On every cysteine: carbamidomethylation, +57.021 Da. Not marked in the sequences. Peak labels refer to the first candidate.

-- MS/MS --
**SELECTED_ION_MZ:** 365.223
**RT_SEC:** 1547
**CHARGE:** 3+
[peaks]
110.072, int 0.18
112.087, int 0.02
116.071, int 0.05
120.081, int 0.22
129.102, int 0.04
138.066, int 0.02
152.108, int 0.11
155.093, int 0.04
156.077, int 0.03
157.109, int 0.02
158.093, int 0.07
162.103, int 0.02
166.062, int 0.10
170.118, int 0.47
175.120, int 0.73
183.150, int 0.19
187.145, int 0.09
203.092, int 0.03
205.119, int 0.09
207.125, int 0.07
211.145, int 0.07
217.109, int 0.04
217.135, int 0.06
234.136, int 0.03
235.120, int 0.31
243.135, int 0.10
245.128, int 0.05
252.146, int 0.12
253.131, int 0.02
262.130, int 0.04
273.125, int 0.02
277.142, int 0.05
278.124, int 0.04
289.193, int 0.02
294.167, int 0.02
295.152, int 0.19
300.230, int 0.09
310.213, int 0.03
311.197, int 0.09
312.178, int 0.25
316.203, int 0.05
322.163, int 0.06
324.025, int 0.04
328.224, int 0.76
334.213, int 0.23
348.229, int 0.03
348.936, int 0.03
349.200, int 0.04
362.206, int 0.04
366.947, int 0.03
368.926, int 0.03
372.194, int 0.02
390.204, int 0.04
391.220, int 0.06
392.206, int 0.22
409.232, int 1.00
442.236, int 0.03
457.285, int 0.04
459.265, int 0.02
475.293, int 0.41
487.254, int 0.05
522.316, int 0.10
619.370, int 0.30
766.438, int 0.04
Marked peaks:
mz,ion
175.120,y1 +R
312.178,y2 +H
409.232,y3 +P
205.119,y3(2+)
522.316,y4 +L
619.370,y5 +P
766.438,y6 +F
328.224,b2 +IK[hydroxyisobutyryl]
475.293,b3 +F
157.109,y1-18
158.093,y1-17
294.167,y2-18
295.152,y2-17
391.220,y3-18
392.206,y3-17
310.213,b2-18
311.197,b2-17
457.285,b3-18
334.213,b5-18(2+)
300.230,a2
183.150,int(PL-28)
207.125,int(PH-28)
211.145,int(PL)
217.135,int(FP-28)
235.120,int(PH)
245.128,int(FP)
362.206,int(K[hydroxyisobutyryl]F)
459.265,int(K[hydroxyisobutyryl]FP)
110.072,Imm-H
112.087,Imm-R-17
120.081,Imm-F
First choice: IK[hydroxyisobutyryl]FPLPHR - favoured

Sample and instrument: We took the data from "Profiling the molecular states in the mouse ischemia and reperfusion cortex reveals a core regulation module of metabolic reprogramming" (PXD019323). The analysed material came from Mus musculus. The study examines how lactate accumulating during the ischemia stage of ischemic stroke affects brain injury through protein lysine lactylation. Label-free proteome and lactylproteome profiling compared mouse ischemic cortex from sham mice, mice after 6 h ischemia, and mice after 1.5 h ischemia plus 24 h reperfusion, with three replicates per group. Enzyme: trypsin. Instrument = Q Exactive Plus; fragmentation = HCD.